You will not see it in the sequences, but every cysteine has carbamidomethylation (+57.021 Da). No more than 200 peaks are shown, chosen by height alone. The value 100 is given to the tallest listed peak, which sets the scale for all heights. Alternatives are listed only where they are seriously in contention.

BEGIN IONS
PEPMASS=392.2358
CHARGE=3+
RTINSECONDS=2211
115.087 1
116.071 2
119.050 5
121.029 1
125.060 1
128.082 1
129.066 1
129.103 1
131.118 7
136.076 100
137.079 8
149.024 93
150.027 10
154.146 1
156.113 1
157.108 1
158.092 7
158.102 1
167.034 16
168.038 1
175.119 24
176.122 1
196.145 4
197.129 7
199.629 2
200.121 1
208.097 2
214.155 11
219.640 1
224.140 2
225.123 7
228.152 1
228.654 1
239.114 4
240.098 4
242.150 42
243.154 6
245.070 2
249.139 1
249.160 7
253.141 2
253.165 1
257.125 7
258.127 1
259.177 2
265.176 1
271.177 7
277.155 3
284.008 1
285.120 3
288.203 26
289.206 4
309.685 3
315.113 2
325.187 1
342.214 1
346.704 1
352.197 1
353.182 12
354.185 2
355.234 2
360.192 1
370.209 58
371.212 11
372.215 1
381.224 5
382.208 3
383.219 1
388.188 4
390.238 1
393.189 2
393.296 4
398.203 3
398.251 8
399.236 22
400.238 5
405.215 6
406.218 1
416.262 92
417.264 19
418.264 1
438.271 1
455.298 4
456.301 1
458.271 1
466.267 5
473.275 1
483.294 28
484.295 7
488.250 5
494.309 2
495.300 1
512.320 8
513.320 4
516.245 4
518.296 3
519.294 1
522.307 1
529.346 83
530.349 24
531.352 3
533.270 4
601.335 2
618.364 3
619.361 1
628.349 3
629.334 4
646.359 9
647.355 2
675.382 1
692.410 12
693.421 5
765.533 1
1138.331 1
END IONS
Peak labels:
- y(1), 175.12
- y(2), 288.20
- y(3), 416.26
- y(4), 529.35
- y(4)++, 265.18
- y(5), 692.41
- b(2), 242.15
- b(3), 370.21
- b(4), 483.29
- b(5), 646.36
- y(1)-H2O, 157.11
- y(1)-NH3, 158.09
- y(2)-NH3, 271.18
- y(3)-H2O, 398.25
- y(3)-NH3, 399.24
- y(3)-NH3++, 200.12
- y(4)-NH3, 512.32
- y(5)-NH3, 675.38
- b(2)-H2O, 224.14
- b(2)-NH3, 225.12
- b(3)-H2O, 352.20
- b(3)-NH3, 353.18
- b(4)-NH3, 466.27
- b(5)-H2O, 628.35
- b(5)-NH3, 629.33
- a(2), 214.16
- a(3), 342.21
- a(4), 455.30
- a(5), 618.36
- internal LY-CO, 249.16
- internal QQ, 257.13
- internal LY, 277.16
- internal LQL, 355.23
- internal LYL, 390.24
- internal QLY, 405.22
- internal QLYL, 518.30
- internal QQLY, 533.27
- imm(Y), 136.08
- imm(Y) isotope, 137.08
- y(1) isotope, 176.12
- b(2) isotope, 243.15
- internal QQ isotope, 258.13
- y(2) isotope, 289.21
- b(3)-NH3 isotope, 354.19
- b(3) isotope, 371.21
- b(3) 2nd isotope, 372.22
- y(3)-NH3 isotope, 400.24
- internal QLY isotope, 406.22
- y(3) isotope, 417.26
- y(3) 2nd isotope, 418.26
- a(4) isotope, 456.30
- b(4) isotope, 484.30
- y(4)-NH3 isotope, 513.32
- y(4) isotope, 530.35
- y(4) 2nd isotope, 531.35
Candidate peptides:
1) LQQLYLQLR	confident
Mods: none
Source protein: Uncharacterized protein C8orf58 (C8orf58, Q8NAV2)
Residues: 205-213
Measured neutral mass: 1173.686 Da

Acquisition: Taxon: Homo sapiens. The peptides result from digestion with trypsin. The experiment used HCD for fragmentation.